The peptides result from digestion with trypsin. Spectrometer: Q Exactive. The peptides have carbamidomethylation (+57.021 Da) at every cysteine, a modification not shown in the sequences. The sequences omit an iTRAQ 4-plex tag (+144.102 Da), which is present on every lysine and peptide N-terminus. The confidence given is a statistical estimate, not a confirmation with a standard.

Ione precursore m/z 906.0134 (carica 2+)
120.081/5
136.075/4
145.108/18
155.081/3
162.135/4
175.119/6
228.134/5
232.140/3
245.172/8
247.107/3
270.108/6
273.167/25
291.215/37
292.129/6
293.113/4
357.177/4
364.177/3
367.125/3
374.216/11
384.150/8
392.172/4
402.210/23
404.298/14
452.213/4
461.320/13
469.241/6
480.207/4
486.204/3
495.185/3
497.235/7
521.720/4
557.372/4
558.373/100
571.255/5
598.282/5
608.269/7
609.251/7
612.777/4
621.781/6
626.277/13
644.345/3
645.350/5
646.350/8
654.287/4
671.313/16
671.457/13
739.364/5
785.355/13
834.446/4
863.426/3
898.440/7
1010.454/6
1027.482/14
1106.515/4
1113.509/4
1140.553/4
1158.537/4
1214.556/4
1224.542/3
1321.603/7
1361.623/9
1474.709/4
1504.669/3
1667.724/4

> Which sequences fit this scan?
#1 QEPGDNLEILPGLK (prob. 99%)

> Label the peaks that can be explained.
145.11: whole tag | 155.08: int PG | 228.13: int NL | 245.17: a1 | 270.11: int PGD | 273.17: b1 | 291.22: y1 | 357.18: int NLE | 374.22: a2 | 384.15: int PGDN | 402.21: b2 | 404.30: y2 | 461.32: y3 | 497.24: int PGDNL | 558.37: y4 | 626.28: int PGDNLE | 654.29: b5-NH3 | 671.31: b5 | 671.46: y5 | 785.36: b6 | 898.44: b7 | 1010.45: b8-NH3 | 1027.48: b8

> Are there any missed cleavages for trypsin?
It has none.

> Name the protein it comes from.
Epididymal secretory glutathione peroxidase (Gpx5, P21765), residues 107 to 120.